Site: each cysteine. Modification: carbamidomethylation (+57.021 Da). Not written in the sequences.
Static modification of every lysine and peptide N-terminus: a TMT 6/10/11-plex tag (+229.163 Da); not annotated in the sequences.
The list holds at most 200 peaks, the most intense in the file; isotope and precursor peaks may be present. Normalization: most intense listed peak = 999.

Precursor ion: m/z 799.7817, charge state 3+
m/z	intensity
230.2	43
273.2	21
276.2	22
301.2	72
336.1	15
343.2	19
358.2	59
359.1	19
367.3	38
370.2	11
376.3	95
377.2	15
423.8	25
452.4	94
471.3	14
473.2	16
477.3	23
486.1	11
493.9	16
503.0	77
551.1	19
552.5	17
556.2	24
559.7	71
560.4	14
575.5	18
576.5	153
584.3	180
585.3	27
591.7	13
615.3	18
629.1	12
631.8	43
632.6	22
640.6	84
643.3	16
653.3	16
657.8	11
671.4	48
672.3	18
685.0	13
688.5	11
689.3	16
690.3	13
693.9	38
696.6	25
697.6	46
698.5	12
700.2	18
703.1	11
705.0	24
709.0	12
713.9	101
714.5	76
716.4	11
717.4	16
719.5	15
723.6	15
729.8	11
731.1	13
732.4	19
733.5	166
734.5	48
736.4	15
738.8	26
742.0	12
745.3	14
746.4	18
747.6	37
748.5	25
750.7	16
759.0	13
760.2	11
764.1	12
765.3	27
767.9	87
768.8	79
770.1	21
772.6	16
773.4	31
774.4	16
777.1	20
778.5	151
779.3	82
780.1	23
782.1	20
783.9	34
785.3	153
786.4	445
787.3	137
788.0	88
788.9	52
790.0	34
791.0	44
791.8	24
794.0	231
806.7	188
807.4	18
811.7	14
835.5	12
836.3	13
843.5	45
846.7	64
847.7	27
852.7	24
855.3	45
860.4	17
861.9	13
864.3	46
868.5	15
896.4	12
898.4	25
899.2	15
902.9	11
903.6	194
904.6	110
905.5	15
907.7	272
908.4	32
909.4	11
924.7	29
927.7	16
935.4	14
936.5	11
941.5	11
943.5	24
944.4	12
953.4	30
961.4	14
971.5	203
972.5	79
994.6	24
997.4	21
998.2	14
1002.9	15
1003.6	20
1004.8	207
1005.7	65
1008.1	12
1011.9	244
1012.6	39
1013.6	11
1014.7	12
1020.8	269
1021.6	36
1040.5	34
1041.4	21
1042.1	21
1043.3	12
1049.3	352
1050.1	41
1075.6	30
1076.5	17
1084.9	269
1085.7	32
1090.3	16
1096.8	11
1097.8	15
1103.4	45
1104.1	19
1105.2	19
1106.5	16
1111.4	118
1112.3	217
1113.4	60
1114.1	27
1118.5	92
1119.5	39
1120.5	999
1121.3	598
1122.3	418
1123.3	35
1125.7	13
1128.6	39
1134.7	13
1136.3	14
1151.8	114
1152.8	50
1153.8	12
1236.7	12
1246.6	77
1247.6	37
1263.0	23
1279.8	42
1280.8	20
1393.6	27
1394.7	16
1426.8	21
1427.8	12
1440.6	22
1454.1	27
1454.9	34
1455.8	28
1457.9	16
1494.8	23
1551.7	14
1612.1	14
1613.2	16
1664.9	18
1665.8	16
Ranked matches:
1. AGPESDGQFQFTGIKK, 99%
Calculated monoisotopic mass: 2396.3308 Da; Matched intensity: 46%; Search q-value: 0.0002; Precursor neutral mass: 2396.323 Da
Annotated peaks: 273.2 -> a_1 | 301.2 -> b_1 | 358.2 -> b_2 | 359.1 -> b_2 iso1 | 376.3 -> y_1 | 377.2 -> y_1 iso1 | 423.8 -> y_3²⁺ | 452.4 -> y_4²⁺ | 559.7 -> b_9²⁺ | 576.5 -> y_6²⁺ or y_11³⁺ | 584.3 -> b_4 | 585.3 -> b_4 iso1 | 640.6 -> y_7²⁺ | 671.4 -> b_5 | 672.3 -> b_5 iso1 | 713.9 -> y_8²⁺ | 733.5 -> y_2 | 734.5 -> y_2 iso1 | 778.5 -> y_9²⁺ | 786.4 -> b_6 | 787.3 -> b_6 iso1 | 794.0 -> prec-H2O³⁺ | 806.7 -> y_10²⁺ | 843.5 -> b_7 | 846.7 -> y_3 | 847.7 -> y_3 iso1 | 903.6 -> y_4 | 904.6 -> y_4 iso1 | 907.7 -> y_12²⁺ | 971.5 -> b_8 | 972.5 -> b_8 iso1 | 1004.8 -> y_5 | 1005.7 -> y_5 iso1 | 1011.9 -> b_15²⁺ or y_14-H2O²⁺ | 1020.8 -> y_14²⁺ | 1049.3 -> y_15²⁺ | 1118.5 -> b_9 | 1119.5 -> b_9 iso1 | 1151.8 -> y_6 | 1152.8 -> y_6 iso1 | 1246.6 -> b_10 | 1247.6 -> b_10 iso1 | 1279.8 -> y_7 | 1280.8 -> y_7 iso1 | 1393.6 -> b_11 | 1394.7 -> b_11 iso1 | 1426.8 -> y_8 | 1427.8 -> y_8 iso1 | 1494.8 -> b_12

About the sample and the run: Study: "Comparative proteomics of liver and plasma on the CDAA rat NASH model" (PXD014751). Species: Rattus norvegicus. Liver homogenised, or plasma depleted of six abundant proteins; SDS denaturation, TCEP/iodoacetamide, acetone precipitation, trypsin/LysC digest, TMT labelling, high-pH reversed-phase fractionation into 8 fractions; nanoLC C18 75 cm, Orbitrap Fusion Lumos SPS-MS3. Sample conditions: strain: Han Wistar (RjHan:WI); time: 12 weeks on diet; diet: CDAA and CSAA animals mixed in one TMT plex. Peptides were produced with trypsin as the protease. Which instrument and fragmentation? Orbitrap Fusion Lumos and CID. Expect fragment mass errors of up to 0.5 m/z.